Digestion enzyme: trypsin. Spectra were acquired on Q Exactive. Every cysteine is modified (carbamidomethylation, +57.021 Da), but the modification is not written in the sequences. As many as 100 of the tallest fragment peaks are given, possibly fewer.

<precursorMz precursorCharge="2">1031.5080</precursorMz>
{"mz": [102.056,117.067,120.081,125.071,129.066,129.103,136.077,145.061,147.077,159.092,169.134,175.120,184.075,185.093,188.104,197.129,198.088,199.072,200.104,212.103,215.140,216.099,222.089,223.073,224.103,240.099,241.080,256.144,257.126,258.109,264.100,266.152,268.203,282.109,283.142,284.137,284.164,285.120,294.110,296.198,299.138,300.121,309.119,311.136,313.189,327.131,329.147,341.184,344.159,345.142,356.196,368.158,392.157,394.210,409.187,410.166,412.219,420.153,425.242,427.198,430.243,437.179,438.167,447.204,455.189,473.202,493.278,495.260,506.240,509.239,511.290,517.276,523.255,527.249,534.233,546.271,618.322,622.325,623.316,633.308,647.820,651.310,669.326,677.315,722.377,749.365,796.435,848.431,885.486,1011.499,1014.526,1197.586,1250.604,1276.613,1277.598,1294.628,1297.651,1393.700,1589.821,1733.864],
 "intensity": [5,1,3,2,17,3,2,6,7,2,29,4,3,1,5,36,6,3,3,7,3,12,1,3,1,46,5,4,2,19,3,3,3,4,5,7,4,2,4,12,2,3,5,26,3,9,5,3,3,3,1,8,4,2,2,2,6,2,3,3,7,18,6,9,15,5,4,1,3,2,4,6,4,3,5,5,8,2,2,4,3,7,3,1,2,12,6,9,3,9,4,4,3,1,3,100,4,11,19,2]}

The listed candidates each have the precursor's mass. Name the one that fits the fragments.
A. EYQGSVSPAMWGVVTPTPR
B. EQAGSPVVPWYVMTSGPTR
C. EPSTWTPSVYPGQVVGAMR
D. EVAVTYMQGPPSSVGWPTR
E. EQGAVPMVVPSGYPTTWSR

Answer: B
b and y ion matches: 1 for A, 17 for B, 1 for C, 1 for D and 3 for E.

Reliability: near certain
Fragment ions: [(1294.63, "y11"), (240.10, "b2-H2O"), (197.13, "PV internal"), (169.13, "PV-CO internal"), (311.14, "b3-H2O"), (1589.82, "y14"), (258.11, "b2"), (129.07, "AG internal"), (455.19, "b5-H2O"), (296.20, "PVV internal"), (749.37, "y7"), (216.10, "AGS internal"), (1393.70, "y12"), (1011.50, "y9"), (848.43, "y8"), (447.20, "PWY internal"), (618.32, "y6"), (368.16, "b4-H2O"), (651.31, "b7-H2O"), (430.24, "y4"), (517.28, "y5"), (198.09, "AGS-H2O internal"), (145.06, "GS internal"), (546.27, "VPWY internal"), (241.08, "b2-NH3"), (473.20, "b5"), (102.06, "a1"), (329.15, "b3"), (1197.59, "y10"), (175.12, "y1"), (284.16, "SPV internal"), (669.33, "b7"), (341.18, "GSPV internal"), (1277.60, "y11-NH3"), (200.10, "QA internal"), (266.15, "SPV-H2O internal"), (344.16, "QAGS internal"), (647.82, "y11 2+"), (257.13, "QAG internal"), (136.08, "Imm-Y"), (1733.86, "y16"), (159.09, "Imm-W"), (185.09, "SP internal"), (1276.61, "y11-H2O"), (356.20, "y3-NH3"), (677.32, "PWYVM internal"), (117.07, "GS-CO internal")]